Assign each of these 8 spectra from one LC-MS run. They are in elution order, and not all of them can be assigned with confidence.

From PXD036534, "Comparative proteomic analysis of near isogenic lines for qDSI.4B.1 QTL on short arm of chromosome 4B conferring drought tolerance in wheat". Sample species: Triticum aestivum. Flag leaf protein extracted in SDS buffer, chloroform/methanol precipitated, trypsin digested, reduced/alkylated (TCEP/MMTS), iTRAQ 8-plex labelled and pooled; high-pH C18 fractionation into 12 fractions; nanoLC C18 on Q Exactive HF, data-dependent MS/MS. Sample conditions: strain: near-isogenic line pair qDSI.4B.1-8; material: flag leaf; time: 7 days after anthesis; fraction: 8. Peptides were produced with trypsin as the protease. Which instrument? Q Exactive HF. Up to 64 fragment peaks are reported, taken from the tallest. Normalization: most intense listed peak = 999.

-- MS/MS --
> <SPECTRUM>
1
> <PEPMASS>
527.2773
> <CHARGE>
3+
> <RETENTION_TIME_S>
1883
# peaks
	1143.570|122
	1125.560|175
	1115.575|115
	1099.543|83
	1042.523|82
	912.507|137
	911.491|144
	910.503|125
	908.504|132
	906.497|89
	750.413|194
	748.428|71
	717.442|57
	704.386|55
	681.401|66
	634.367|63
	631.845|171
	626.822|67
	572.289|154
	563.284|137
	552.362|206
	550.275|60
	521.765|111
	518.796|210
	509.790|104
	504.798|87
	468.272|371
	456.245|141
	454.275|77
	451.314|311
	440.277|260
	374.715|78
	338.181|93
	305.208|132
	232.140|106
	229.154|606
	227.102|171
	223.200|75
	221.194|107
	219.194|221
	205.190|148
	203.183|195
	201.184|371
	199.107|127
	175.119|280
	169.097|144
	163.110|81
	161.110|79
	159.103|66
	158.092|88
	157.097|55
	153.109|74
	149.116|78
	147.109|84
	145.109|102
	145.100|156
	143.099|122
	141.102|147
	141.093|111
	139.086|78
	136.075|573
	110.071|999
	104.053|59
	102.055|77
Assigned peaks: y2+ +PL at 229.154, b4+ at 748.428, b4++ at 374.715, b5+ +Y at 911.491, b5++ at 456.245, b6+ +M at 1042.523, b6++ at 521.765, b7+ +T at 1143.570, b7++ at 572.289, b7-H2O+ at 1125.560, b7-H2O++ at 563.284, a7+ at 1115.575, Imm-E at 102.055, Imm-M at 104.053, Imm-H at 110.071, Imm-Y at 136.075, tag ion at 305.208
Sequences that fit:
* [iTRAQ8plex]-RSAEYMTHAPL - good, 95%
Matched intensity: 38%; Residues whose order the peaks leave open: R1-E4, H8-A9, P10-L11

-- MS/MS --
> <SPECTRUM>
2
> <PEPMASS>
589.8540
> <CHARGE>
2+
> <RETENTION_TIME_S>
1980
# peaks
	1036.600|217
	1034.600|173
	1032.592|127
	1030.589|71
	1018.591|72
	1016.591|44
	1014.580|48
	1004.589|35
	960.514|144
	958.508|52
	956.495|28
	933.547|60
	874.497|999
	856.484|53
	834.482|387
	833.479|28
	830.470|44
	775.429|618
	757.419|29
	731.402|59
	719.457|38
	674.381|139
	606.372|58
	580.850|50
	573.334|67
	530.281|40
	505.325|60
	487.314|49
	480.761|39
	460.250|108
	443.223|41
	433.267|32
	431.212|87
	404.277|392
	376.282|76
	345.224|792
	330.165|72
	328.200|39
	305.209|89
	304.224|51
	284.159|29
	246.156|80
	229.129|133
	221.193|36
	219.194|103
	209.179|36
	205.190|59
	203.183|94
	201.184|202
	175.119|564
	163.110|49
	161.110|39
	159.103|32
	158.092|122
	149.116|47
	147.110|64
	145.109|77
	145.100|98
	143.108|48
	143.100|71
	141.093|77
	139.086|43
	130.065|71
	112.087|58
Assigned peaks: y1+ +R at 175.119, y2+ +A at 246.156, y3+ +V at 345.224, y4+ +D at 460.250, y5+ +L at 573.334, y6+ +T at 674.381, y7+ +T at 775.429, b1+ +[iTRAQ8plex]-V at 404.277, b2+ +T at 505.325, b3+ +T at 606.372, b4+ +L at 719.457, b5+ +D at 834.482, b6+ +V at 933.547, b7+ +A at 1004.589, y1-NH3+ at 158.092, y2-NH3+ at 229.129, y3-NH3+ at 328.200, y4-NH3+ at 443.223, y7-H2O+ at 757.419, b2-H2O+ at 487.314, a1+ at 376.282, precursor-H2O++ at 580.850, internal TLD at 330.165, internal TTLD at 431.212, Imm-R-NH3 at 112.087, tag ion at 305.209
Sequences that fit:
* [iTRAQ8plex]-VTTLDVAR - firm, 99%
Matched intensity: 54%; Residues whose order the peaks leave open: none

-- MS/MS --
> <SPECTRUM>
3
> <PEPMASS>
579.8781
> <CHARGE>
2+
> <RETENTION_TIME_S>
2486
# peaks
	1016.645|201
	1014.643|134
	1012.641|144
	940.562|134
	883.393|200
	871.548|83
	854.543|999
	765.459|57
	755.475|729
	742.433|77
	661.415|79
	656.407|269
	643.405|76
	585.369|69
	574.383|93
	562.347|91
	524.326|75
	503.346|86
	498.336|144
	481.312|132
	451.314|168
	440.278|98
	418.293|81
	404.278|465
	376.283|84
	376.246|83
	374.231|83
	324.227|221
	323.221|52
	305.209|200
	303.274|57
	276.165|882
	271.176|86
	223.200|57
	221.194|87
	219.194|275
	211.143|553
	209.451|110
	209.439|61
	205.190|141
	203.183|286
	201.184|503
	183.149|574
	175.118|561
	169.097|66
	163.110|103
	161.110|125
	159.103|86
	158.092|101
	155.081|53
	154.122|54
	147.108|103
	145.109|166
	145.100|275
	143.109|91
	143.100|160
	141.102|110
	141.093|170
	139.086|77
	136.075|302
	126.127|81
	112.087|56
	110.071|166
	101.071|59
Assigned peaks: y1+ +R at 175.118, y4+ +PLI at 498.336, y5+ +S at 585.369, y6+ +A at 656.407, y7+ +V at 755.475, b1+ +[iTRAQ8plex]-V at 404.278, b2+ +V at 503.346, b3+ +A at 574.383, b4+ +S at 661.415, b6+ +PL at 871.548, y1-NH3+ at 158.092, y2-NH3+ at 271.176, y4-NH3+ at 481.312, b4-H2O+ at 643.405, a1+ at 376.283, internal PLI at 324.227, Imm-R-NH3 at 112.087, tag ion at 305.209
Sequences that fit:
* [iTRAQ8plex]-VVASPLIR - firm, 99%
Matched intensity: 29%; Residues whose order the peaks leave open: P5-L6

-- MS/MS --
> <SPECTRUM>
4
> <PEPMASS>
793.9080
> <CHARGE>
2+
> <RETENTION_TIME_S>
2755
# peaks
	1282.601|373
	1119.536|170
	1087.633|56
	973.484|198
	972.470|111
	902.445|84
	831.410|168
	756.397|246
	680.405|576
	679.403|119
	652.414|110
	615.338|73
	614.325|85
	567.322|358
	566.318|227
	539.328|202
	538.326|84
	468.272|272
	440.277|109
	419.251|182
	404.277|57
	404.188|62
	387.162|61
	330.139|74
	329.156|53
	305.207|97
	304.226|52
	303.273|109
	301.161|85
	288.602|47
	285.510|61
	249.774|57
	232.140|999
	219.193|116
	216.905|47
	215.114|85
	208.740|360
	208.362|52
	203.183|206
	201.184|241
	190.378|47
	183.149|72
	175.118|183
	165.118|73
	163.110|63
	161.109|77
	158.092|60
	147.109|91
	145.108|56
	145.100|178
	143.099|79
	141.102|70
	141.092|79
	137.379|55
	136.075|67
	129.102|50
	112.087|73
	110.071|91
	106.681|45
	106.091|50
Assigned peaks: y1+ +R at 175.118, y2+ +G at 232.140, y4+ +GN[Deamidated] at 404.188, y6+ +PI at 614.325, y8+ +AA at 756.397, y10+ +TD at 972.470, y11+ +F at 1119.536, b1+ +[iTRAQ8plex]-Y at 468.272, b2+ +F at 615.338, b4+ +TD at 831.410, b5+ +A at 902.445, b6+ +A at 973.484, y1-NH3+ at 158.092, y2-NH3+ at 215.114, y3-H2O+ at 329.156, y3-NH3+ at 330.139, y4-NH3+ at 387.162, a1+ at 440.277, Imm-R-NH3 at 112.087, Imm-Y at 136.075
Sequences that fit:
* [iTRAQ8plex]-YFTDAAPIGN[Deamidated]GR - firm, 99%
Matched intensity: 39%; Residues whose order the peaks leave open: T3-D4, P7-I8, G9-N10

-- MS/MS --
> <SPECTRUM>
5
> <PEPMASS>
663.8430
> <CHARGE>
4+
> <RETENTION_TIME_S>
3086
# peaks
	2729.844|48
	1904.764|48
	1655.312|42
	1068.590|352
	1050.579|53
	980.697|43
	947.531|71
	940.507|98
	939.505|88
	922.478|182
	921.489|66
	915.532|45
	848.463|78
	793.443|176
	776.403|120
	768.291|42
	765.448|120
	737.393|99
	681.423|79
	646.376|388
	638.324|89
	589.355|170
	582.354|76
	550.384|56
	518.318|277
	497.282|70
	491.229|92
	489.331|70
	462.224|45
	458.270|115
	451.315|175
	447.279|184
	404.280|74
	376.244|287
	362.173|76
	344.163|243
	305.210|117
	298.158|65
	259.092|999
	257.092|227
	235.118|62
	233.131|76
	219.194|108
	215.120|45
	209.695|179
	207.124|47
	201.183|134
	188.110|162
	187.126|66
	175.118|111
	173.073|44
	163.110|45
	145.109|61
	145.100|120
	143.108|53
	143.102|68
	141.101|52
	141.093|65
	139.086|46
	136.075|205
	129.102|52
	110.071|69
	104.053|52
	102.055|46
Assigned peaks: y1+ +K[iTRAQ8plex] at 451.315, y2+ +M at 582.354, y3+ +V at 681.423, y5+ +PH at 915.532, y5++ at 458.270, b1+ +[iTRAQ8plex]-A at 376.244, b2+ +L at 489.331, b5+ +DGD at 776.403, Imm-M at 104.053, Imm-H at 110.071, tag ion at 305.210
Sequences that fit:
* [iTRAQ8plex]-ALDGDM[Oxidation]ATDAAGVPMPHVMK[iTRAQ8plex] picked at isotope +1 - fair, 70%
* [iTRAQ8plex]-ALDGDMATDAAGVPM[Oxidation]PHVMK[iTRAQ8plex] picked at isotope +1 - speculative, 20%
The fragments leave the site open.

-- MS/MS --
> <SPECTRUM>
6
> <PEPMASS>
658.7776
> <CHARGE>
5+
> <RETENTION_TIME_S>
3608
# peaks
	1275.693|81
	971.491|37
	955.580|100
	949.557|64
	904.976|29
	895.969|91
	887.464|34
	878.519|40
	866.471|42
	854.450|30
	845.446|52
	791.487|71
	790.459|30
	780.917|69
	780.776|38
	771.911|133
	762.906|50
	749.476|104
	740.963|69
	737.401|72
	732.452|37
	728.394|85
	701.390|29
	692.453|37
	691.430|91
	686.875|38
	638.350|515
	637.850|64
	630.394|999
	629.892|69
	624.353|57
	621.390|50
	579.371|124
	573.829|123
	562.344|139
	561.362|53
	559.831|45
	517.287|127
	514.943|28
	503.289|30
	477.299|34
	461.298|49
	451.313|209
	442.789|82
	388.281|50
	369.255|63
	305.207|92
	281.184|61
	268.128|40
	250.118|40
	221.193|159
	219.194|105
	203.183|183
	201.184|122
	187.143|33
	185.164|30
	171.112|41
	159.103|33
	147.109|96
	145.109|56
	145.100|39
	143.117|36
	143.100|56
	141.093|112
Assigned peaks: y1+ +K[iTRAQ8plex] at 451.313, y2+ +Q at 579.371, y3+ +I at 692.453, y4+ +G at 749.476, y5+ +E at 878.519, y6+ +A at 949.557, y7++ +K[iTRAQ8plex] at 691.430, y8++ +V at 740.963, y9++ +T at 791.487, b1++ +[iTRAQ8plex]-K[iTRAQ8plex] at 369.255, b2++ +F at 442.789, b3++ +C[Methylthio] at 517.287, b4++ +L at 573.829, b5+ +E at 1275.693, b5++ at 638.350, b6++ +P at 686.875, b7++ +T at 737.401, b8++ +S at 780.917, b9++ +F at 854.450, b10++ +T at 904.976, b12+++ +VK[iTRAQ8plex] at 780.776, b15+++ +AEG at 866.471, y2-H2O+ at 561.362, y2-NH3+ at 562.344, y4-NH3+ at 732.452, b7-H2O++ at 728.394, b8-H2O++ at 771.911, b9-H2O++ at 845.446, b10-H2O++ at 895.969, internal GI-CO at 143.117, internal GI at 171.112
Sequences that fit:
* [iTRAQ8plex]-K[iTRAQ8plex]FC[Methylthio]LEPTSFTVK[iTRAQ8plex]AEGIQK[iTRAQ8plex] picked at isotope +1 - firm, 99%
Matched intensity: 48%; Residues whose order the peaks leave open: none

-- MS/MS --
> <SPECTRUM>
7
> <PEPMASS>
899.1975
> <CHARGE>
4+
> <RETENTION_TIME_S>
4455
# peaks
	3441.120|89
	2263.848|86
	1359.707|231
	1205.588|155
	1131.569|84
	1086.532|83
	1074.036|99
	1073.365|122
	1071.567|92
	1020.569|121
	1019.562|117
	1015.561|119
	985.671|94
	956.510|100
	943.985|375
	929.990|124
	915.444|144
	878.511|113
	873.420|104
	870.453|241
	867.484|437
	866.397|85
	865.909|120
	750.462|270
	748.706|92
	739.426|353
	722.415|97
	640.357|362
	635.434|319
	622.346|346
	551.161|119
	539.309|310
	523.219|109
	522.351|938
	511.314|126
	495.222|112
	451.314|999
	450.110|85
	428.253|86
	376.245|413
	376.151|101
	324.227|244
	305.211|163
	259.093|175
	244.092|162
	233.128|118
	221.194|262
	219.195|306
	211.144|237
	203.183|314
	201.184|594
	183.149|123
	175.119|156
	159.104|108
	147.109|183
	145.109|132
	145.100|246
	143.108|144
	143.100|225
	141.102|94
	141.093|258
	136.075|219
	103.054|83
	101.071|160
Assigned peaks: y1+ +K[iTRAQ8plex] at 451.314, y2+ +A at 522.351, y3+ +L at 635.434, y4+ +D at 750.462, y5+ +Q at 878.511, b1+ +[iTRAQ8plex]-A at 376.245, b2+ +Y at 539.309, b3+ +T at 640.357, b4+ +V at 739.426, b5+ +Q at 867.484, b7+ +FG at 1071.567, b10++ +SC[Methylthio]K[iTRAQ8plex] at 870.453, b11++ +F at 943.985, b13++ +PY at 1074.036, b14++ +N[Deamidated] at 1131.569, b3-H2O+ at 622.346, a2+ at 511.314, internal QD at 244.092, internal GC[Methylthio]QD at 450.110, Imm-Q at 101.071, Imm-Y at 136.075, tag ion at 305.211
Sequences that fit:
* [iTRAQ8plex]-AYTVQFGSC[Methylthio]K[iTRAQ8plex]FPYN[Deamidated]FTGC[Methylthio]QDLAK[iTRAQ8plex] - fair, 75%
* [iTRAQ8plex]-AYTVQFGSC[Methylthio]K[iTRAQ8plex]FPYNFTGC[Methylthio]QDLAK[iTRAQ8plex] picked at isotope +1 - speculative, 10%
Either deamidation, or the instrument picked a heavier isotope.

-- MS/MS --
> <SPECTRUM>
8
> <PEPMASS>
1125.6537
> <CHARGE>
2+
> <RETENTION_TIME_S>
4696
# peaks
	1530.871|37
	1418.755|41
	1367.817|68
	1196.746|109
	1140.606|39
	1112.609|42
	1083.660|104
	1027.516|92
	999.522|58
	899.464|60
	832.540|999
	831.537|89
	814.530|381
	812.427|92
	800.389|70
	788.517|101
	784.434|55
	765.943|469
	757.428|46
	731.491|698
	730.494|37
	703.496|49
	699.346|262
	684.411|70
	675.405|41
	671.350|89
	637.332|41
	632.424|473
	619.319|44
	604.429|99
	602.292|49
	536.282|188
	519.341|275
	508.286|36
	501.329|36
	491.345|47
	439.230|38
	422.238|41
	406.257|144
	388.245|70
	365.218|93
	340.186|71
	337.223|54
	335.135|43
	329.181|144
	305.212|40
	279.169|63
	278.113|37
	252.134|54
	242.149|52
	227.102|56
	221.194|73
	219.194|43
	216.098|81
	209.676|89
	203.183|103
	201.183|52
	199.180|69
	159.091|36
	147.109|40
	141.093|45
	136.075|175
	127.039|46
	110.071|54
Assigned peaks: y2+ +LF at 279.169, y14+ at 1418.755, b1+ +[iTRAQ8plex]-T at 406.257, b2+ +L at 519.341, b3+ +L at 632.424, b4+ +V at 731.491, b5+ +T at 832.540, b8+ +PPG at 1083.660, b9+ +L at 1196.746, b11+ +GN at 1367.817, b12+ +Y at 1530.871, b2-H2O+ at 501.329, b5-H2O+ at 814.530, a2+ at 491.345, a3+ at 604.429, a4+ at 703.496, internal SGA at 216.098, internal GAI at 242.149, internal PPG at 252.134, internal NY at 278.113, internal ISGA at 329.181, internal GNY at 335.135, internal PPGL at 365.218, internal PPGLG at 422.238, internal PGLGN at 439.230, internal PPGLGN at 536.282, internal PGLGNY at 602.292, Imm-Y at 136.075, tag ion at 305.212
Sequences that fit:
* [iTRAQ8plex]-TLLVTPPGLGNYISGAILF - firm, 99%
Matched intensity: 63%; Residues whose order the peaks leave open: P6-G8, G10-N11, I13-I17, L18-F19